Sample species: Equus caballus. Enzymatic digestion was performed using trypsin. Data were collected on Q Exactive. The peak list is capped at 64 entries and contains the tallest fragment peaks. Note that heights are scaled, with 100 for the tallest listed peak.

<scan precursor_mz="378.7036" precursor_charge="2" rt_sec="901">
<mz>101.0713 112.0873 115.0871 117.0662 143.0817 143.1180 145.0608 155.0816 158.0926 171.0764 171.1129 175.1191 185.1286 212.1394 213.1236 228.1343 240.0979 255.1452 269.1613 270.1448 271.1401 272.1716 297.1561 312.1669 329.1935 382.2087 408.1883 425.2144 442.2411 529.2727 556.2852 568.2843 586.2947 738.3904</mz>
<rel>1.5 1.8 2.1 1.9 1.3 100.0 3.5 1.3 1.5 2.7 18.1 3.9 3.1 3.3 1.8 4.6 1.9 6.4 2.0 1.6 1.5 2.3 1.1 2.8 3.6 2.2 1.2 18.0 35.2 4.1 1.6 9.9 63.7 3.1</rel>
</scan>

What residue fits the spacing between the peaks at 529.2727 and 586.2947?
A gap of 57.0220 fits glycine (G), residue mass 57.0215.

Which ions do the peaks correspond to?
175.1191: y1 +R
272.1716: y2 +P
329.1935: y3 +G
442.2411: y4 +P(ox)
529.2727: y5 +S
586.2947: y6 +G
171.1129: b2 +GI
228.1343: b3 +G
158.0926: y1-NH3
255.1452: y2-NH3
312.1669: y3-NH3
425.2144: y4-NH3
568.2843: y6-H2O
297.1561: b4-H2O
143.1180: a2
117.0662: GS-CO internal
143.0817: P(ox)G-CO internal
145.0608: GS internal
155.0816: GP internal
171.0764: P(ox)G internal
112.0873: immonium R-NH3

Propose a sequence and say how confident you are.
GIGSP(ox)GPR - probable

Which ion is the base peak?
m/z 143.1180 is labelled a2, which refers to the first 2 residues (GI), charge 1+, minus CO.